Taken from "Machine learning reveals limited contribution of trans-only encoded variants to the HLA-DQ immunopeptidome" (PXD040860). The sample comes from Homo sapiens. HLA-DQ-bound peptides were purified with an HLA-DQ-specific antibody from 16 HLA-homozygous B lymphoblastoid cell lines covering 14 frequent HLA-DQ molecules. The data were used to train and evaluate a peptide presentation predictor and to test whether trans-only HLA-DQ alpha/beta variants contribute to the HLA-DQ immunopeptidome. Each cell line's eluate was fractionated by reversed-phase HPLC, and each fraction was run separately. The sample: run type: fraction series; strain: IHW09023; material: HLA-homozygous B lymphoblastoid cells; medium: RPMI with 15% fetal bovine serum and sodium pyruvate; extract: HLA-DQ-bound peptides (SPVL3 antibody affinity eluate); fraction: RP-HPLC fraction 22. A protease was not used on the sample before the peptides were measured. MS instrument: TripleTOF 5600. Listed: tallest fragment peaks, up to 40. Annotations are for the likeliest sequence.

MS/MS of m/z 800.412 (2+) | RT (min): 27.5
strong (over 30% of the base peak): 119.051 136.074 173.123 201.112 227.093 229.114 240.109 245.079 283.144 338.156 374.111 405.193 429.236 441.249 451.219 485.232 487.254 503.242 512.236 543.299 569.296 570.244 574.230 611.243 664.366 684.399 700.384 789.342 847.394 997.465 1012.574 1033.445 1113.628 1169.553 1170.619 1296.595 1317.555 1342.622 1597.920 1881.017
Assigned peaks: 700.384 (y(6)), 1012.574 (y(9) +ALQ), 1113.628 (y(10) +T), 245.079 (b(2) +ED), 374.111 (b(3) +E), 997.465 (b(9)), 570.244 (b(5)-H2O), 569.296 (int(PEVDK))
Potential peptides:
#1 EDEITALQPEVDKL, probable, 90%
Molecular formula: C69H114N16O27
Calculated monoisotopic mass: 1598.8039 Da
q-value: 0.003
Taxon: Homo sapiens
Measured neutral mass: 1598.809 Da
Stretches of unproven order: E1-D2, A6-Q8, E10-L14